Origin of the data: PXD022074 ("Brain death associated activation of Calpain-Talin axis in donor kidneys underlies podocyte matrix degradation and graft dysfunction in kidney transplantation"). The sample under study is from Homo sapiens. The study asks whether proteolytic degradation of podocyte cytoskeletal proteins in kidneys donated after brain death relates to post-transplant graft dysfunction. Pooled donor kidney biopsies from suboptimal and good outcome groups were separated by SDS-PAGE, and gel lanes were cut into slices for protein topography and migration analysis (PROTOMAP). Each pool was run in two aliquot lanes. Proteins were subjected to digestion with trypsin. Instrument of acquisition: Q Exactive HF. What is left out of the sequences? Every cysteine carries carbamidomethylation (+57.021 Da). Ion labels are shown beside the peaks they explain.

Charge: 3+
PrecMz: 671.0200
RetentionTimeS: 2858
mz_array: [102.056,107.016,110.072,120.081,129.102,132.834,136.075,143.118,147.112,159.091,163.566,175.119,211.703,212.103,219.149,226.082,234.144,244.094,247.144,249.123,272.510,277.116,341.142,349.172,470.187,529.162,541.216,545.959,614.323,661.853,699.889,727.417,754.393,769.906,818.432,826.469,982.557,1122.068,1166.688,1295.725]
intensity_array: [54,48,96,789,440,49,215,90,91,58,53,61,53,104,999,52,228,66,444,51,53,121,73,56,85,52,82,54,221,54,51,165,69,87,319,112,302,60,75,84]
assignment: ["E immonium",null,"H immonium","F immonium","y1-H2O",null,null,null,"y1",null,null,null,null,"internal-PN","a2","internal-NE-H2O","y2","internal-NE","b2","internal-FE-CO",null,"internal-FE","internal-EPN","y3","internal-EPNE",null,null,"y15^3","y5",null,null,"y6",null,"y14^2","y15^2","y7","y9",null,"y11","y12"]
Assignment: VFEPNEEALGVVLHKDSK
Chance of being right: 99%
PTMs: none
Elemental formula: C90H143N23O29
Mass error: -2.0 ppm
Bond coverage: 12 of 17
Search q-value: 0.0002
Species: Homo sapiens
Measured neutral mass: 2010.038 Da